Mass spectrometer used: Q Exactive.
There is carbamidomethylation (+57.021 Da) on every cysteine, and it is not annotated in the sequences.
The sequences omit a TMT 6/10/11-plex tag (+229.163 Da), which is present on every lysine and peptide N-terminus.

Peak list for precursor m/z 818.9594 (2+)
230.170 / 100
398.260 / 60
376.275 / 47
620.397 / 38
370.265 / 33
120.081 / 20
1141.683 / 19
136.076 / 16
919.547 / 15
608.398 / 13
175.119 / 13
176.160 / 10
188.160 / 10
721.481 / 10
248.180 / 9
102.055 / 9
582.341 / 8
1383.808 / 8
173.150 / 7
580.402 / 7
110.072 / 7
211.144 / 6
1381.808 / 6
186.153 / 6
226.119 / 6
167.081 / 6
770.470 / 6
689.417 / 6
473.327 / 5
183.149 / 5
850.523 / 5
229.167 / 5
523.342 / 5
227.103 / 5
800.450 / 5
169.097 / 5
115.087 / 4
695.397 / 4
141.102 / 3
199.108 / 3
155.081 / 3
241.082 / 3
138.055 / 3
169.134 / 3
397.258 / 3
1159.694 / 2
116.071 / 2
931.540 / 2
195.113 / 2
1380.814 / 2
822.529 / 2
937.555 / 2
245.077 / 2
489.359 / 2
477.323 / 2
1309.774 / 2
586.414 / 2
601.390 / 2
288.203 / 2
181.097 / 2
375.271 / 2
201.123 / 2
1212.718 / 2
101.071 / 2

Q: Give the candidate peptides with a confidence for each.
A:
1. PAPLLES[Phospho]PFK	high, 99%

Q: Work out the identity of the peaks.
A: 230.170 (cleaved tag) | 398.260 (b2) | 376.275 (y1) | 620.397 (y3) | 370.265 (a2) | 120.081 (F immonium) | 1141.683 (y8-H3PO4) | 919.547 (b7-H3PO4) | 608.398 (b4) | 721.481 (b5) | 102.055 (E immonium) | 580.402 (a4) | 211.144 (internal PL) | 689.417 (y4-H3PO4) | 183.149 (internal PL-CO) | 850.523 (b6) | 523.342 (y2) | 169.097 (internal AP) | 141.102 (internal AP-CO) | 931.540 (y6-H3PO4) | 822.529 (a6) | 1212.718 (y9-H3PO4)